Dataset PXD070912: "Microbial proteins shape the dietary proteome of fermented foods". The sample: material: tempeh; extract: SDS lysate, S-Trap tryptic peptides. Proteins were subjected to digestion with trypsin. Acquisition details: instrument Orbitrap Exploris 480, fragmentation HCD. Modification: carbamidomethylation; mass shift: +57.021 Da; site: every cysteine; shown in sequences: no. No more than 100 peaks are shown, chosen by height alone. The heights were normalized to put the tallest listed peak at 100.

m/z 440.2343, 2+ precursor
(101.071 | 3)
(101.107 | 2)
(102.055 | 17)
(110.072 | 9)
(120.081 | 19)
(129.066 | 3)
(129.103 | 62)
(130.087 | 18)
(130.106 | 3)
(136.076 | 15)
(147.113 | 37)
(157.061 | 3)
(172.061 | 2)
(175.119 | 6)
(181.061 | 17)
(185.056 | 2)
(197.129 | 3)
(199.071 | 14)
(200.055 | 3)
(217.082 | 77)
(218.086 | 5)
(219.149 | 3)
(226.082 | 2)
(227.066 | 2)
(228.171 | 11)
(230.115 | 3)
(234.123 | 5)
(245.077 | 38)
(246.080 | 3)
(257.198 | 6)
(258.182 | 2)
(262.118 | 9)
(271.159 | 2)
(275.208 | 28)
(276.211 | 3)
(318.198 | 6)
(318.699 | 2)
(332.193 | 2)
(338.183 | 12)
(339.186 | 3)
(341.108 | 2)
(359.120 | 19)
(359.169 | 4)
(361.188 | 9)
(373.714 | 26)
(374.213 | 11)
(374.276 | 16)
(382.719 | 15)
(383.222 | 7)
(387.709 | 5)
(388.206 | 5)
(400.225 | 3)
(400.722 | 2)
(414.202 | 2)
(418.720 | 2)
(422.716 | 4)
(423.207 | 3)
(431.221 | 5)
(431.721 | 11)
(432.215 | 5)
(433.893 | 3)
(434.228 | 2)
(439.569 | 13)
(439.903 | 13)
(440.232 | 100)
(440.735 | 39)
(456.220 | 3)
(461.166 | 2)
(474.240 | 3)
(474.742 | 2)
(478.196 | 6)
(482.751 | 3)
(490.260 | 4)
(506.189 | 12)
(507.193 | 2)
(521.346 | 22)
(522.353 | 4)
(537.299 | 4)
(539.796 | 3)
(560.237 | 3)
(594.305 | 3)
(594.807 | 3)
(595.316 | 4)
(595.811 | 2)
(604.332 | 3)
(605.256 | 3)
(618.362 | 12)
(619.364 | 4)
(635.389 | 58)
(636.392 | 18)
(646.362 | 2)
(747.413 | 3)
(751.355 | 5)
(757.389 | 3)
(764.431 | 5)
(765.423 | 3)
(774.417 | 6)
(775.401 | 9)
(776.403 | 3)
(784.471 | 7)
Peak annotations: 147.113 y1 +K; 275.208 y2 +K; 374.276 y3 +V; 521.346 y4 +F; 635.389 y5 +N; 318.198 y5^2; 764.431 y6 +E; 382.719 y6^2; 245.077 b2 +DE; 359.120 b3 +N; 506.189 b4 +F; 605.256 b5 +V; 129.103 y1-H2O; 130.087 y1-NH3; 257.198 y2-H2O; 258.182 y2-NH3; 618.362 y5-NH3; 373.714 y6-H2O^2; 227.066 b2-H2O; 341.108 b3-H2O; 217.082 a2; 478.196 a4; 431.721 parent-NH3^2; 440.232 parent^2; 228.171 VK internal; 234.123 NF-CO internal; 262.118 NF internal; 361.188 NFV internal; 101.107 K immonium; 102.055 E immonium; 120.081 F immonium; 130.106 y1-H2O 13C; 218.086 a2 13C; 246.080 b2 13C; 276.211 y2 13C; 318.699 y5^2 13C; 374.213 y6-H2O^2 13C; 383.222 y6^2 13C; 440.735 parent^2 13C; 507.193 b4 13C; 522.353 y4 13C; 619.364 y5-NH3 13C; 636.392 y5 13C
Assignment: DENFVKK
Assignment confidence: 99%
Elemental formula: C39H62N10O13 | Error: +4.8 ppm | Intensity explained: 74% | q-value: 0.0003 | Residues whose order the peaks leave open: none